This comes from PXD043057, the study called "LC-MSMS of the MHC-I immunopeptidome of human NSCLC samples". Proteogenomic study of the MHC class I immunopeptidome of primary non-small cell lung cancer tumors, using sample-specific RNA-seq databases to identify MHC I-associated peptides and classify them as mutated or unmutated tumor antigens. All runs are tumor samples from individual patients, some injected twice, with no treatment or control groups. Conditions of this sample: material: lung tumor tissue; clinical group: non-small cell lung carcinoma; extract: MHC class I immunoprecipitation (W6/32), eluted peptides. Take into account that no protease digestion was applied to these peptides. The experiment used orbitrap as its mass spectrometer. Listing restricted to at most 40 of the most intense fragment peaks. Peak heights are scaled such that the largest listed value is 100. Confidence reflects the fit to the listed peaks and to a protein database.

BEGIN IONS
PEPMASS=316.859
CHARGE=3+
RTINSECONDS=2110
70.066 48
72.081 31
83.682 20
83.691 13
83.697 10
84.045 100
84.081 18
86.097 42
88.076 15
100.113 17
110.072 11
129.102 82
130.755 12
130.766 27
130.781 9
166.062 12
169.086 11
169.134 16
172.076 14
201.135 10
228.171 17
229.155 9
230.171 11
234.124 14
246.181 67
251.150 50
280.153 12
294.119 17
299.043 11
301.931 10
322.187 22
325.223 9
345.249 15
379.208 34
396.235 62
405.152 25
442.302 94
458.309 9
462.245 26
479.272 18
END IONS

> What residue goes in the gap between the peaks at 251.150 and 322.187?
The residue matching the gap of 71.037 is alanine (A), residue mass 71.037.

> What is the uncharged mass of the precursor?
In daltons, 947.555, from (m/z − 1.00728) × 3.

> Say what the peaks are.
[(246.181, "y2 +KV"), (345.249, "y3 +V"), (442.302, "y4 +P"), (251.150, "b2 +IH"), (322.187, "b3 +A"), (379.208, "b4 +G"), (228.171, "y2-H2O"), (229.155, "y2-NH3"), (325.223, "internal PVK"), (70.066, "imm. P"), (72.081, "imm. V"), (84.045, "imm. Q-NH3"), (84.081, "imm. K-NH3"), (86.097, "imm. L/I"), (110.072, "imm. H")]

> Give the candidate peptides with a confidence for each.
IHAGQPVKV (almost certain, 99%)

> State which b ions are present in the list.
b2, b3 and b4.